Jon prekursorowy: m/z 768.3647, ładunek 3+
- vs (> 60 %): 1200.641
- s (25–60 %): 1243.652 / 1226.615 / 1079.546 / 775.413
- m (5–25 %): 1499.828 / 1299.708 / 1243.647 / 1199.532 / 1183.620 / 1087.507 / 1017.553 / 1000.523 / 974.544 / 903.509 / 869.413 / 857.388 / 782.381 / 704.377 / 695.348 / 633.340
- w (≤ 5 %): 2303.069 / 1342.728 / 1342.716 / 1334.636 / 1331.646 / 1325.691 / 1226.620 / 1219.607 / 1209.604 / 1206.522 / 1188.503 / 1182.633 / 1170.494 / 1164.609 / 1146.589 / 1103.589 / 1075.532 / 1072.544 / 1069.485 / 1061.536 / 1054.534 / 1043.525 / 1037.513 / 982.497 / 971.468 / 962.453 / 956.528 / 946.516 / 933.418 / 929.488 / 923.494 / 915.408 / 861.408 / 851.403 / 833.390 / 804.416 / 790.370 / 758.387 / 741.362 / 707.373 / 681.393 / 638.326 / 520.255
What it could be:
#1 VYEEETSLDGTPLSSGGATYAR [strong]
Modified residues: none
Explained intensity: 20%
Backbone bonds with an ion: 6 of 21
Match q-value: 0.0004
Source protein: Peptidase, M20A family (CD630_19720, Q187T4)
Location: 379-400
Organism: Clostridioides difficile
Order not shown by the fragments: V1-T11, G17-R22
Peak annotations:
638.326	y6
695.348	y7
782.381	y8
851.403	y9-18
869.413	y9
933.418	b8-18
982.497	y10
1061.536	y11-18
1079.546	y11
1206.522	b11-18
1219.607	y13-18
1334.636	y14-18
2303.069	precursor

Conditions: Organism: Clostridioides difficile 630. Sample conditions: strain: 630; method: 15N metabolic labelling; ZIC-HILIC fractionation; nanoLC FT-ICR MS/MS. Proteins were cut into peptides with trypsin.